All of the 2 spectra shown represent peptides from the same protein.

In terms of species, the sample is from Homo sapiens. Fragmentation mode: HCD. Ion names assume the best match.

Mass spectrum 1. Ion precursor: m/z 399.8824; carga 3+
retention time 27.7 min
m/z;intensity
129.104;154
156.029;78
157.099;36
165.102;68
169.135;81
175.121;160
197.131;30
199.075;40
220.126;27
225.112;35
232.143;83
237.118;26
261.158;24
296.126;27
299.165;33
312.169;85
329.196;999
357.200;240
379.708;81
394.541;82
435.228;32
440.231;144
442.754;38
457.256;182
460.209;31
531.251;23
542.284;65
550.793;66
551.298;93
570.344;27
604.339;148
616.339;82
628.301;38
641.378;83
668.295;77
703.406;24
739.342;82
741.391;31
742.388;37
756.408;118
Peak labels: 157.099 = a2, 165.102 = y3^2, 175.121 = y1, 232.143 = y2, 296.126 = b3-H2O, 312.169 = y3-NH3, 329.196 = y3, 435.228 = b8^2, 440.231 = y4-NH3, 442.754 = y8^2, 457.256 = y4, 460.209 = int(SEKD), 542.284 = y10-NH3^2, 550.793 = y10^2, 570.344 = y5, 628.301 = b6, 641.378 = y6, 741.391 = b7, 756.408 = y7
Best candidate: PSEKDALQPGR
Certainty: 0.99
Lower-ranked matches: n/a

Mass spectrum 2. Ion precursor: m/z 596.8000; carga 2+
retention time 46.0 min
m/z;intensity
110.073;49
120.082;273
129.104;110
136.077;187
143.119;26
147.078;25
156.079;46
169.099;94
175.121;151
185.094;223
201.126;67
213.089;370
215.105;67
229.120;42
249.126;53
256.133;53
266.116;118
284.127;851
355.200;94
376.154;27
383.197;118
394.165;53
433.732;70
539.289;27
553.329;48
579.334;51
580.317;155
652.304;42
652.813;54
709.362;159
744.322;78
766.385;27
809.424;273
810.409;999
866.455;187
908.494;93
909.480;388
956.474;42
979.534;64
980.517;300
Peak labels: 136.077 = immonium Y, 169.099 = int(PA), 175.121 = y1, 185.094 = a2, 201.126 = int(VT), 213.089 = b2, 256.133 = a3, 266.116 = b3-H2O, 284.127 = b3, 355.200 = a4, 376.154 = int(TEY-H2O), 383.197 = b4, 394.165 = int(TEY), 539.289 = y9^2, 580.317 = y4, 709.362 = y5, 810.409 = y6, 909.480 = y7, 980.517 = y8
Best candidate: DPAVTEYIQ(deam)R
Certainty: 0.99
Lower-ranked matches: n/a

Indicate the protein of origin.
Fructose-1,6-bisphosphatase 1 (FBP1, P09467).

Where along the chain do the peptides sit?
PSEKDALQPGR (148-158), DPAVTEYIQR (221-230).

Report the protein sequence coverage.
The protein has 338 residues and they cover 21 of them (6%).